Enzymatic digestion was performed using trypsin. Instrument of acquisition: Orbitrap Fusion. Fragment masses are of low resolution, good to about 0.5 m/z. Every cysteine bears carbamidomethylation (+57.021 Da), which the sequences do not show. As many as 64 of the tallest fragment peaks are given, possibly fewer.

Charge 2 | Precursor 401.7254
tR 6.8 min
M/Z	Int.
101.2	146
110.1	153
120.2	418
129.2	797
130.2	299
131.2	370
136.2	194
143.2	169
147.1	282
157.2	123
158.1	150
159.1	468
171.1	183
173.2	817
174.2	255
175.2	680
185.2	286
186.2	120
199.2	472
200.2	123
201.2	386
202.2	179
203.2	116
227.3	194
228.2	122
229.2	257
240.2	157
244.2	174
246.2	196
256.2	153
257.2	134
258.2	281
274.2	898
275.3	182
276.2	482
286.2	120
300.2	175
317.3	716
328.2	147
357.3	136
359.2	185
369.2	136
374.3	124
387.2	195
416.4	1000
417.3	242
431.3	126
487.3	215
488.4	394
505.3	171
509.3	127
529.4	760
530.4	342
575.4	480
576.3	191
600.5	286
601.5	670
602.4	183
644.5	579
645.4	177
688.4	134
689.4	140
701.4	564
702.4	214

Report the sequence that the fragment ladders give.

The precursor's neutral mass is 801.436 Da, given m/z 401.7254 and charge 2+.

y ladder from the C-terminus, baseline water + proton = 19.018:
y1 175.2: +156.2 = R
y3 317.3: +142.1 = tentatively A + A
y4 416.4: +99.1 = V
y5 529.4: +113.0 = L/I
y6 644.5: +115.1 = D
y7 701.4: +56.9 = G
What is left from the last y ion to MH+: 101.0 = T

The b series is read from the N-terminus and starts from a proton (1.007):
b2 159.1: +158.1 = a gap that fits A + S, or G + T (order open)
b3 274.2: +115.1 = D
b4 387.2: +113.0 = L/I

Putting the steps together: TGDLV[gap 142.1]R. This is not a full sequence. Each L may be isoleucine.

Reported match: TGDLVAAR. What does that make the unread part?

142.1: AA, 142.074 by calculation
Peptide mass: 801.434 Da (calculated).

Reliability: very high
Assignments:
175.2,y1 +R
317.3,y3 +AA
416.4,y4 +V
529.4,y5 +L
644.5,y6 +D
701.4,y7 +G
159.1,b2 +TG
274.2,b3 +D
387.2,b4 +L
157.2,y1-H2O
158.1,y1-NH3
229.2,y2-NH3
300.2,y3-NH3
256.2,b3-H2O
369.2,b4-H2O
131.2,a2
246.2,y2 or a3
417.3,y4 isotope
530.4,y5 isotope
645.4,y6 isotope
702.4,y7 isotope